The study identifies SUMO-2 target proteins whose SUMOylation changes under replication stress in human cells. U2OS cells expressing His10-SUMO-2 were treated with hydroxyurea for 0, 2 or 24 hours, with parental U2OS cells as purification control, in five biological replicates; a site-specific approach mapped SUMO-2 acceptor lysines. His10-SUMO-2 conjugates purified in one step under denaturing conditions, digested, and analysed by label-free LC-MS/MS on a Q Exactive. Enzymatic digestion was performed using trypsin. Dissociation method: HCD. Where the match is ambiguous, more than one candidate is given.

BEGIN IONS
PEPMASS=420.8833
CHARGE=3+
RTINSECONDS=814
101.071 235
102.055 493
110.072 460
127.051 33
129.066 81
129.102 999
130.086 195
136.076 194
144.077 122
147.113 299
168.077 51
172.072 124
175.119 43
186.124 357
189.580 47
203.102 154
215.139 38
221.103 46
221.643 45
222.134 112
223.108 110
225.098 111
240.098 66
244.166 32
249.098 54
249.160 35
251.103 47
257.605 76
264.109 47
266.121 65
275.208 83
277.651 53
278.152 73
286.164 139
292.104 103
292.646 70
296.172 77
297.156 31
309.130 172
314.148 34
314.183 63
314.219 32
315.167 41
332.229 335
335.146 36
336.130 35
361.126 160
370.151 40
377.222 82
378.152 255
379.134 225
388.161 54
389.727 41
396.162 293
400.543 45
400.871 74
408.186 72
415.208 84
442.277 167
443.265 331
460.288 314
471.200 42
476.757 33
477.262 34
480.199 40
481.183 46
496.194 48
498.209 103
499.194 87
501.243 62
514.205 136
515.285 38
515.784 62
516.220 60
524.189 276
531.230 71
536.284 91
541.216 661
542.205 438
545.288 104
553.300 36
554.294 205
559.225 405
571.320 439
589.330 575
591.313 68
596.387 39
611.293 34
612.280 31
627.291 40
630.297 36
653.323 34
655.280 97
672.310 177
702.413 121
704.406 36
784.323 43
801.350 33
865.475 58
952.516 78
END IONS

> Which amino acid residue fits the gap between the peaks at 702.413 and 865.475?
Between the peaks lies a gap of 163.062, matching tyrosine (Y), for which the residue mass is 163.063.

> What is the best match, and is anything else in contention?
[Carbamyl]-QHSYIEQGKK (99%)

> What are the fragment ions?
imm(Q) 101.071 | imm(E) 102.055 | imm(H) 110.072 | y1-H2O+ 129.102 | y1-NH3+ 130.086 | imm(Y) 136.076 | a1+ 144.077 | y1+ 147.113 | b1+ 172.072 | int(GK) 186.124 | b3-H2O++ 189.580 | y4-NH3++ 222.134 | int(SY-CO) 223.108 | int(HS) 225.098 | int(SY) 251.103 | y2+ 275.208 | y5-H2O++ 286.164 | b2-NH3+ 292.104 | b2+ 309.130 | int(QGK) 314.183 | y3-H2O+ 314.219 | y3+ 332.229 | int(HSY-H2O) 370.151 | b3-H2O+ 378.152 | b3-NH3+ 379.134 | int(HSY) 388.161 | b3+ 396.162 | precursor-NH3+++ 415.208 | y4-H2O+ 442.277 | y4-NH3+ 443.265 | y4+ 460.288 | y8++ 476.757 | y8++ isotope 477.262 | int(HSYI) 501.243 | a4+ 531.230 | y9-H2O++ 536.284 | b4-H2O+ 541.216 | y9++ 545.288 | b4+ 559.225 | y5-H2O+ 571.320 | y5+ 589.330 | b5-NH3+ 655.280 | b5+ 672.310 | y6+ 702.413 | b6-NH3+ 784.323 | b6+ 801.350 | y7+ 865.475 | y8+ 952.516

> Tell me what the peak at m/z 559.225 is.
m/z 559.225, ion b4+, the first 4 residues (QHSY), charge 1+.